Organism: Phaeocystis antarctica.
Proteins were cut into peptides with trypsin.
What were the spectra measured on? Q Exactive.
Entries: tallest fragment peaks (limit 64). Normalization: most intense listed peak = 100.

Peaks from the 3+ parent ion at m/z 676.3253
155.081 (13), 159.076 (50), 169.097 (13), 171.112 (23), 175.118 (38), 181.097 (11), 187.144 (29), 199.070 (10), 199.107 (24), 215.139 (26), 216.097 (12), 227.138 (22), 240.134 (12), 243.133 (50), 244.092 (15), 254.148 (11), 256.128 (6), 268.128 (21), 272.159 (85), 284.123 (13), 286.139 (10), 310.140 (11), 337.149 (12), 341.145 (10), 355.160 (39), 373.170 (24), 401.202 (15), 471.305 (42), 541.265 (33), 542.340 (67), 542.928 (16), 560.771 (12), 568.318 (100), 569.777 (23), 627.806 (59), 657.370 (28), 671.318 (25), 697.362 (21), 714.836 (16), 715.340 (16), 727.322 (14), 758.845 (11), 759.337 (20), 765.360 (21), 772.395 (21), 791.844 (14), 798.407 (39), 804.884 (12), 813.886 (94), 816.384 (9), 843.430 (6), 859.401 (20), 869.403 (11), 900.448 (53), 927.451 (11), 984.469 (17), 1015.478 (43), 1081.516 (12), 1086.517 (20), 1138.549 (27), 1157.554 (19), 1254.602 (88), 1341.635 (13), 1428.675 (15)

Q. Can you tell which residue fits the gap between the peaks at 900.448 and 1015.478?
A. The separation is 115.030, consistent with aspartate (D) at residue mass 115.027.

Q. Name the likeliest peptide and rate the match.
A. SALEPTSSPAADGADDAPAKR (prob. 0.99)

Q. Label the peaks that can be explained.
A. 813.886 -> y(17)++ | 1254.602 -> y(13) | 272.159 -> b(3) | 542.340 -> y(5) | 627.806 -> y(13)++ | 900.448 -> y(9) | 243.133 -> int LE | 159.076 -> b(2) | 1015.478 -> y(10) | 471.305 -> y(4) | 355.160 -> int PAAD | 175.118 -> y(1) | 657.370 -> y(6) | 671.318 -> y(14)++ | 199.107 -> int PT | 373.170 -> int PTSS | 171.112 -> int PT-CO | 765.360 -> y(16)++ | 268.128 -> int PTS-H2O | 772.395 -> y(7) | 1086.517 -> y(11) | 1157.554 -> y(12) | 715.340 -> y(15)++ isotope | 714.836 -> y(15)++ | 1428.675 -> y(15) | 401.202 -> b(4) | 244.092 -> int ADG | 1341.635 -> y(14) | 169.097 -> int PA | 284.123 -> int DAP | 240.134 -> int PAA | 804.884 -> y(17)-H2O++ | 869.403 -> y(18)-H2O++ | 254.148 -> b(3)-H2O | 181.097 -> int PT-H2O | 286.139 -> int PTS | 843.430 -> y(8) | 256.128 -> int SPA
Probable second peptide in the scan: TLGPGETEPPAGAR, charge 2, m/z 676.84; its peaks: 215.139 -> b(2) | 568.318 -> y(6) | 697.362 -> y(7) | 798.407 -> y(8) | 927.451 -> y(9) | 984.469 -> y(10) | 1138.549 -> y(12)